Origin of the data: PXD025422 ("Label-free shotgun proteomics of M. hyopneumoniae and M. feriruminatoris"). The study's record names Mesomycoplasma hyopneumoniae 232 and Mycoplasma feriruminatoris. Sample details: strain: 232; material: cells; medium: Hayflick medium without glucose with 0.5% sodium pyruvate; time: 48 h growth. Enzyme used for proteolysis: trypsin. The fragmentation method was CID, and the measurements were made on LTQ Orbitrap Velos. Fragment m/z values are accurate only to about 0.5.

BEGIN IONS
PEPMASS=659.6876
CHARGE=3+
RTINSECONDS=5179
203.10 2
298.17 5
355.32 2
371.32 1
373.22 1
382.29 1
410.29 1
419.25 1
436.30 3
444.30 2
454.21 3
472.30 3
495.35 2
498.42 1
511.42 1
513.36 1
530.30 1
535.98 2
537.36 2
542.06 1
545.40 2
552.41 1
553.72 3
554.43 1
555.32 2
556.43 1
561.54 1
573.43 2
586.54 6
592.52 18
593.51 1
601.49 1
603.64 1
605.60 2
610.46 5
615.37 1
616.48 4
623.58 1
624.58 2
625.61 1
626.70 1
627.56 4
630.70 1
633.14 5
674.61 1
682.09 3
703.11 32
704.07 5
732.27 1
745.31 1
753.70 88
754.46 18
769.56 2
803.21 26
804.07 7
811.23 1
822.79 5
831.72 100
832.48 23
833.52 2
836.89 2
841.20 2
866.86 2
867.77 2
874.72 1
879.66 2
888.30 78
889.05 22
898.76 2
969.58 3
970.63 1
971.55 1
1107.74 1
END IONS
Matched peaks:
m/z 969.58: y9+
m/z 553.72: y10++ +H
m/z 610.46: y11++ +L
m/z 703.11: y13++ +GQ
m/z 753.70: y14++ +T
m/z 803.21: y15++ +V
m/z 831.72: y16++ +G
m/z 888.30: y17++ +L
m/z 592.52: y17+++
m/z 472.30: b5+
m/z 436.30: b9++
m/z 298.17: b3-H2O+
m/z 454.21: b5-H2O+
m/z 970.63: y9+ isotope
Likeliest peptide: TTLGVTGQLHAEAYALGFK
P(correct): 99%
Modifications: none
Molecular formula: C90H141N23O27
Monoisotopic mass: 1976.0367 Da
Matched intensity: 68%
Backbone bonds with an ion: 8 of 18
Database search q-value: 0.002
Neutral mass: 1976.041 Da
Order not shown by the fragments: G7-Q8, A11-K19